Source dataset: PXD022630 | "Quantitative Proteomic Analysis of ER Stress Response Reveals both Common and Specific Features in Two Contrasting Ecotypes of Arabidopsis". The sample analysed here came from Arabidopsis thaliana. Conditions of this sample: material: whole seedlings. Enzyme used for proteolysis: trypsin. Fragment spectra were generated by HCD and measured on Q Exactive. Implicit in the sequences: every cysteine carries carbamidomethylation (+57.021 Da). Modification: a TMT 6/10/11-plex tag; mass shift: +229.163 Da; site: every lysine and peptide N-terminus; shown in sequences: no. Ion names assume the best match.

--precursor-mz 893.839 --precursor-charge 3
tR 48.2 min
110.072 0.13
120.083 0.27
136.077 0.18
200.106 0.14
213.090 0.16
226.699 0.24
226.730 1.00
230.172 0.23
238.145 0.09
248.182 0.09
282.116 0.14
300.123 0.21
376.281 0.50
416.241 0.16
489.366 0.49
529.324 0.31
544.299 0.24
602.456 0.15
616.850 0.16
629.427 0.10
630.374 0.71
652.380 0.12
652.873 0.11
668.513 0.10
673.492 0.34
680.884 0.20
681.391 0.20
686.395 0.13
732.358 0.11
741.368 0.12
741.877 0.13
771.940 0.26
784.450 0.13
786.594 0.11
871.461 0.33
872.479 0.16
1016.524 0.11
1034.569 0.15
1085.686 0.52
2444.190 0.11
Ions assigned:
ion	m/z
b4	630.374
y8	1085.686
y1	376.281
y2	489.366
y4	673.492
b3	529.324
imm(F)	120.083
whole tag	230.172
int PDS	300.123
imm(Y)	136.077
b2	416.241
int PD	213.090
y3	602.456
int PDS-H2O	282.116
b6	784.450
b8-H2O	1016.524
Shortlist:
1) DAITPGSYFGNEIPDSIAIIK: 0.99
Mods: only the fixed ones
Chemical formula: C117[13C]8H197N25[15N]2O37
Theoretical neutral mass: 2678.4573 Da
Explained intensity: 50%
Bonds covered: 9 of 20
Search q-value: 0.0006
From protein: Gamma-glutamyl peptidase 1 (GGP1, Q9M0A7)
Species: Arabidopsis thaliana
Neutral mass: 2678.495 Da
Order taken from the database: D1-A2, P5-G6, S7-I13, P14-I17